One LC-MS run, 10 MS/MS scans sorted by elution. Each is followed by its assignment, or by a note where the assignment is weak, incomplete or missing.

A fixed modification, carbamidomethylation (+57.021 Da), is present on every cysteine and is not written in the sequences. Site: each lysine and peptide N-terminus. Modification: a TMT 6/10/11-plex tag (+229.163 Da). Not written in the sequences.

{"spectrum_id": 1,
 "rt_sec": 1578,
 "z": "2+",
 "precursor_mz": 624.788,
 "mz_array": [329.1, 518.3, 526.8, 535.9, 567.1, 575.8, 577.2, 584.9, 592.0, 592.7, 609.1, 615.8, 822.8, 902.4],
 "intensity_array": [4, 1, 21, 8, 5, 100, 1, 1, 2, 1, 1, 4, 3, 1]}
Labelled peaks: 329.1 is y3 +PGR; 902.4 is b5-H2O; 575.8 is precursor-H3PO4^2; 615.8 is precursor-H2O^2
Interpretation: S(ph)RSLS(ph)PGR
Match probability: 45%
Other contenders: SRS(ph)LS(ph)PGR 40%; S(ph)RS(ph)LSPGR 5%

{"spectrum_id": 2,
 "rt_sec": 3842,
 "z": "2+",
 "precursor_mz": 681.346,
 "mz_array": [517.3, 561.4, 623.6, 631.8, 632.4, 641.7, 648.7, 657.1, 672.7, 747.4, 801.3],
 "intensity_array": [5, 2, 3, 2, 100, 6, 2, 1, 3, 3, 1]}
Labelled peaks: 561.4 is y3 +GQK; 747.4 is y5 +GE; 517.3 is b3-H3PO4; 632.4 is precursor-H3PO4^2
Interpretation: AFS(ph)GEGQK
Match probability: 90%
Modified residues: phosphorylation on S3
Intensity explained: 86%
Bonds covered: 2 of 7
Source protein: UBX domain-containing protein 2B (Ubxn2b, Q0KL01)
Protein's organism: Mus musculus
Residues the ladder does not order: A1-S3, G4-E5, G6-K8

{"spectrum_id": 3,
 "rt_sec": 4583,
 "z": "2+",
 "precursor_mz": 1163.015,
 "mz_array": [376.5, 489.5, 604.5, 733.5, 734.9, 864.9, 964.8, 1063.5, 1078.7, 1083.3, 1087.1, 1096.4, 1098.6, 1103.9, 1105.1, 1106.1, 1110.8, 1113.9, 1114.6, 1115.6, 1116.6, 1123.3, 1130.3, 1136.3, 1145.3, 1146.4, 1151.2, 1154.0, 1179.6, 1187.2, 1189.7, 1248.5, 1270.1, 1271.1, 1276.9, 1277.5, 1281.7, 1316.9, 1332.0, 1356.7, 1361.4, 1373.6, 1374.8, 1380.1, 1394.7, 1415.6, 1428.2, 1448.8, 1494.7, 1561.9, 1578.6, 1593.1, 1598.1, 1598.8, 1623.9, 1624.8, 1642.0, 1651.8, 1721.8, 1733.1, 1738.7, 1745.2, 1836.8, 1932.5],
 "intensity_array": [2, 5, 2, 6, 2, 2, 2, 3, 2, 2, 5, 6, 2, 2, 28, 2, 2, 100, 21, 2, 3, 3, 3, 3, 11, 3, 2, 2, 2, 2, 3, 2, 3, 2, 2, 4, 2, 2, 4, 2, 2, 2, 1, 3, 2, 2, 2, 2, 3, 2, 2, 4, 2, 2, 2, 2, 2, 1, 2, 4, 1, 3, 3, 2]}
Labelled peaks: 489.5 is y2 +LK; 604.5 is y3 +D; 733.5 is y4 +E; 1078.7 is y7 +TED; 1394.7 is y10 +NTT; 1642.0 is y12 +SC; 1836.8 is b14; 1494.7 is b12-H3PO4; 1738.7 is b14-H3PO4; 1113.9 is precursor-H3PO4^2; 1154.0 is precursor-H2O^2
Interpretation: GS(ph)TESCNTTTEDEDLK
Match probability: 50%
Other contenders: GST(ph)ESCNTTTEDEDLK 30%; GSTES(ph)CNTTTEDEDLK 15%
Source protein: Calcium/calmodulin-dependent protein kinase type II subunit gamma (Camk2g, Q923T9)
Protein's organism: Mus musculus

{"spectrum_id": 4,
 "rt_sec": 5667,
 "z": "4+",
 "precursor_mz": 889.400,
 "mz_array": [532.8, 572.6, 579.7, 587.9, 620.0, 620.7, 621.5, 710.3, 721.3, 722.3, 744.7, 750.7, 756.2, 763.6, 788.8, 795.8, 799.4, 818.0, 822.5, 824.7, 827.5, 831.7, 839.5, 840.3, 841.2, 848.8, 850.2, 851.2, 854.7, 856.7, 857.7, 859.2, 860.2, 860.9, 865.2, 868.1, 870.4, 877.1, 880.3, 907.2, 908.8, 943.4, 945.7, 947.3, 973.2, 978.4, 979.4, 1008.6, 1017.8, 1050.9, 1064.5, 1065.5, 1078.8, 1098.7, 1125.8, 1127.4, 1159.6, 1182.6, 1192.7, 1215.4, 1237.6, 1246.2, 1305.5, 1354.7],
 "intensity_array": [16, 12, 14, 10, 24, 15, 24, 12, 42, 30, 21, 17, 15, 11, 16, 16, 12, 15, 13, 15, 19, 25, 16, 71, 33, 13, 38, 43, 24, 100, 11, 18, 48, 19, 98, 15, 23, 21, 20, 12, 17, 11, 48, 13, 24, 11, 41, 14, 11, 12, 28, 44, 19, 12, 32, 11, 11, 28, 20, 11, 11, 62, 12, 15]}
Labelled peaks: 721.3 is y7; 1064.5 is y10 +SQQ; 1192.7 is y11 +Q; 1305.5 is y12 +L; 1159.6 is y18^2; 621.5 is b3 +EYV; 822.5 is b5 +SN; 1008.6 is b7 +DA; 1237.6 is b9 +TQ; 1125.8 is b15^2; 1246.2 is b17^2 +LQ; 865.2 is precursor-H3PO4^4
Interpretation: EYVSNDATQS(ph)DDEEKLQSQQTDTDGGR
Match probability: 75%
Other contenders: EYVSNDAT(ph)QSDDEEKLQSQQTDTDGGR 10%

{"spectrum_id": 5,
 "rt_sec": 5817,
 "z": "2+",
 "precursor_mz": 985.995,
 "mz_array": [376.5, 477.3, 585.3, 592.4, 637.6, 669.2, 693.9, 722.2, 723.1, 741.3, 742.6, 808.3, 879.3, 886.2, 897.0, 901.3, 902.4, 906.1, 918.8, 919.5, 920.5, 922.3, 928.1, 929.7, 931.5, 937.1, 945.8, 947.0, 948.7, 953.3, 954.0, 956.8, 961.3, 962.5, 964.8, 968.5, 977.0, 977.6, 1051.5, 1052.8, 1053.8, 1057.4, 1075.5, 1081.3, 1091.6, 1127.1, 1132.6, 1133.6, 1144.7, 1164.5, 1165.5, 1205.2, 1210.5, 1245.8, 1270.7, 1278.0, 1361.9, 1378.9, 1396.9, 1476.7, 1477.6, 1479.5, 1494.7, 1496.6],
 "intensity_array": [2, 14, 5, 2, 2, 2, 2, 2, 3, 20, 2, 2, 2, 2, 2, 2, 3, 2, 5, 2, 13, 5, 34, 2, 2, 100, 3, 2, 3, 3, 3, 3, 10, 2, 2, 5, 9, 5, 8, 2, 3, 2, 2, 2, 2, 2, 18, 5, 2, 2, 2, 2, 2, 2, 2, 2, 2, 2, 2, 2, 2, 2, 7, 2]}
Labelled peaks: 477.3 is y2 +TK; 920.5 is y6; 1132.6 is y8 +PD; 585.3 is b3 +LNQ; 1051.5 is b7; 1165.5 is b8 +N; 1494.7 is b11 +LTD; 902.4 is y6-H2O; 741.3 is b5-H3PO4; 1396.9 is b11-H3PO4; 937.1 is precursor-H3PO4^2; 977.0 is precursor-H2O^2; 1133.6 is y8 M+1
Interpretation: LNQSS(ph)PDNLTDTK
Match probability: 85%
Other contenders: LNQS(ph)SPDNLTDTK 10%
Modified residues: phosphorylation on S5
Intensity explained: 57%
Bonds covered: 5 of 12
Source protein: Calmodulin-regulated spectrin-associated protein 2 (Camsap2, Q8C1B1)
Protein's organism: Mus musculus
Residues the ladder does not order: L1-Q3, S4-S5, P6-D7, L9-D11, T12-K13

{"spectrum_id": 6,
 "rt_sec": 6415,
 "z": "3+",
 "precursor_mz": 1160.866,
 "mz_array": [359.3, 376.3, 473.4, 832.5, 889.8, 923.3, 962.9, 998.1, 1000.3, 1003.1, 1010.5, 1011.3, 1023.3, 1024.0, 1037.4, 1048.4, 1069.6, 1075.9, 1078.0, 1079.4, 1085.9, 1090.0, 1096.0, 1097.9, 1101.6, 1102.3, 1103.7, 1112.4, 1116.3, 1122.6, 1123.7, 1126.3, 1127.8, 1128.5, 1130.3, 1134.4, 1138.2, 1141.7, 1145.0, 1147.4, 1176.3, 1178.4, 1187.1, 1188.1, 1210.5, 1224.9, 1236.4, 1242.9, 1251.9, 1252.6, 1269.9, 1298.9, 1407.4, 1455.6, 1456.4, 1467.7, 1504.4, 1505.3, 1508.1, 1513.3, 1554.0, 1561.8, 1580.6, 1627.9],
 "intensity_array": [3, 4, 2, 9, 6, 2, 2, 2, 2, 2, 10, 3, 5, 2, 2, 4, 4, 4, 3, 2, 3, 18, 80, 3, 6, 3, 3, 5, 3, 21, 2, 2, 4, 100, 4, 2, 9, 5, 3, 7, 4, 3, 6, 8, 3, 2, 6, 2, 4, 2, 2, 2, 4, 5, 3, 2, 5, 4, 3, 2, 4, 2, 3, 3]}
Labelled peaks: 376.3 is y1 +K; 889.8 is y11^2; 1561.8 is y22^2; 1010.5 is b7; 1103.7 is y15-H3PO4^2; 1187.1 is y16-H3PO4^2; 1455.6 is y21-H3PO4^2; 1251.9 is b18-H3PO4^2; 1128.5 is precursor-H3PO4^3; 1011.3 is b7 M+1
Interpretation: ENPPVEDS(ph)S(ph)DEDDKRNPGNLYDK
Match probability: 70%
Other contenders: ENPPVEDSS(ph)DEDDKRNPGNLY(ph)DK 15%; ENPPVEDS(ph)SDEDDKRNPGNLY(ph)DK 5%
Source protein: Dolichyl-diphosphooligosaccharide--protein glycosyltransferase subunit STT3B (Stt3b, Q3TDQ1)
Protein's organism: Mus musculus

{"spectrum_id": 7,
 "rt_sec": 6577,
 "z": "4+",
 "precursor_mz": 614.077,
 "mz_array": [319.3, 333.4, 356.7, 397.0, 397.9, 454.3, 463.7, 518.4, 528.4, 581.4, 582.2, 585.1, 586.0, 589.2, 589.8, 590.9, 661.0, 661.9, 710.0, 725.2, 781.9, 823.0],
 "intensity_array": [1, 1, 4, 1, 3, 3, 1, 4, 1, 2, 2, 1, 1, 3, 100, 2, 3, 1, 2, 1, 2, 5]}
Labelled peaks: 710.0 is y12^2; 518.4 is b8^2; 356.7 is y6-H3PO4^2; 661.0 is y12-H3PO4^2; 589.8 is precursor-H3PO4^4
Interpretation: VAAGHELQPLAIVDQRPS(ph)SR
Match probability: 45%
Other contenders: VAAGHELQPLAIVDQRPSS(ph)R 45%
Source protein: Gap junction alpha-1 protein (Gja1, P23242)
Protein's organism: Mus musculus

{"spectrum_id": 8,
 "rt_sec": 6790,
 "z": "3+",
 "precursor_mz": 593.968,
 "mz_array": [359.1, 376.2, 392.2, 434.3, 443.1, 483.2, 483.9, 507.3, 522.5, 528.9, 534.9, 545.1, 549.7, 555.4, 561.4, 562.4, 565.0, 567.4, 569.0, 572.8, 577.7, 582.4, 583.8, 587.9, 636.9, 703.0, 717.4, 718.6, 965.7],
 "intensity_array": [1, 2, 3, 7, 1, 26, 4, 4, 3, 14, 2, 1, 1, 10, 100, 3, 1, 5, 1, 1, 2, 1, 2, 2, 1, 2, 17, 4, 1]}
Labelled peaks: 376.2 is y1 +K; 507.3 is y2 +M; 717.4 is y4 +PL; 392.2 is b4^2; 483.2 is b6-H3PO4^2; 561.4 is precursor-H3PO4^3; 718.6 is y4 M+1
Interpretation: S(ph)TERLS(ph)PLMK
Match probability: 70%
Other contenders: ST(ph)ERLS(ph)PLMK 30%
Source protein: Leucine-rich repeat-containing protein 7 (Lrrc7, Q80TE7)
Protein's organism: Mus musculus

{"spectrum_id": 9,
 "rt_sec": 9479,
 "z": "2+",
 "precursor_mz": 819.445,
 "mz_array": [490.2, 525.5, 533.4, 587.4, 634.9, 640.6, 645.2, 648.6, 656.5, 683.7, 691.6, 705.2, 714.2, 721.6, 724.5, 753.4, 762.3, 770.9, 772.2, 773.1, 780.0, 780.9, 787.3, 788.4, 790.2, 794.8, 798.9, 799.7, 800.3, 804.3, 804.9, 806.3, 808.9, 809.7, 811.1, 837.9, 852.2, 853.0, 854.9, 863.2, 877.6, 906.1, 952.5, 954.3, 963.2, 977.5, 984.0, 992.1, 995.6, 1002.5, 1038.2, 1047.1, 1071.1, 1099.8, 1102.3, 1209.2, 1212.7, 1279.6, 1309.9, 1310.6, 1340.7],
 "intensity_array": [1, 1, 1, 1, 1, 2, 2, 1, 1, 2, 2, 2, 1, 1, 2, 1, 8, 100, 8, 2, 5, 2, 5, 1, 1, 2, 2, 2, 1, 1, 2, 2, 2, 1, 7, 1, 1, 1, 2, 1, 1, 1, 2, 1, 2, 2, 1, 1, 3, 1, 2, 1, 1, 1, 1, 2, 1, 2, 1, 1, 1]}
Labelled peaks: 772.2 is y7; 995.6 is b7; 977.5 is b7-H2O; 770.9 is precursor-H3PO4^2; 773.1 is y7 M+1
Interpretation: VAS(ph)VSLEGLNLAR
Match probability: 55%
Other contenders: VASVS(ph)LEGLNLAR 45%
Source protein: Liprin-alpha-2 (Ppfia2, Q8BSS9)
Protein's organism: Mus musculus

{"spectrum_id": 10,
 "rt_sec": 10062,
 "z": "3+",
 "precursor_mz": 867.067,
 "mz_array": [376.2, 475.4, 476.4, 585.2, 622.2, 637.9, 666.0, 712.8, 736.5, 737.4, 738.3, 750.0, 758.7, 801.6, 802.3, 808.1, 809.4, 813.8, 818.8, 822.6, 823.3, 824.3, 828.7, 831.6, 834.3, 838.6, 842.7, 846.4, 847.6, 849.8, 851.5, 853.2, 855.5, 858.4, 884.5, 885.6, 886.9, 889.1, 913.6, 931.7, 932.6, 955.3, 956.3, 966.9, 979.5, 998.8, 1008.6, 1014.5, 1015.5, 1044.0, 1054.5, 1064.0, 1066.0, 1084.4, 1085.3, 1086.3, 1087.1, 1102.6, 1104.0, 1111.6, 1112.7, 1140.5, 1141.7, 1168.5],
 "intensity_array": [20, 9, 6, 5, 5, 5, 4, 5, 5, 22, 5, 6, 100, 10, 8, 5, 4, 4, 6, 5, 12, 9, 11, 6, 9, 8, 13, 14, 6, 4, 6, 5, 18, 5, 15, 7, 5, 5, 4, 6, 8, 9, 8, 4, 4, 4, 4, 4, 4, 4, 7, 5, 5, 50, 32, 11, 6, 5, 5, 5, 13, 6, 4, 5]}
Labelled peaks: 376.2 is y1 +K; 475.4 is y2 +V; 737.4 is y4 +DM(ox); 884.5 is y5 +F; 1111.6 is y8 +GGL; 1168.5 is y9 +G; 758.7 is y12^2 +PSY; 823.3 is y13^2 +E; 955.3 is b7; 1084.4 is b8 +E; 801.6 is b14^2; 858.4 is b15^2 +L; 979.5 is y6-H2O; 809.4 is b15-H3PO4^2; 1112.7 is b19^2 or y18-H2O^2; 834.3 is precursor-H3PO4^3; 738.3 is y4 M+1; 885.6 is y5 M+1; 1085.3 is b8 M+1
Interpretation: GASS(ph)PDMEPSYGGGLFDM(ox)VK
Match probability: 80%
Other contenders: GAS(ph)SPDMEPSYGGGLFDM(ox)VK 15%
Source protein: Auxilin (Dnajc6, Q80TZ3)
Protein's organism: Mus musculus

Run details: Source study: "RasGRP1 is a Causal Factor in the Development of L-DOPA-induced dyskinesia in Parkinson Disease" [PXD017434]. The sample analysed here came from Mus musculus. Conditions of this sample: material: striatum; treatment: L-DOPA; extract: phosphopeptide enrichment (Fe-NTA). The protease used was trypsin. MS/MS on Orbitrap Fusion, fragmentation by CID. Fragment masses are of low resolution, good to about 0.5 m/z.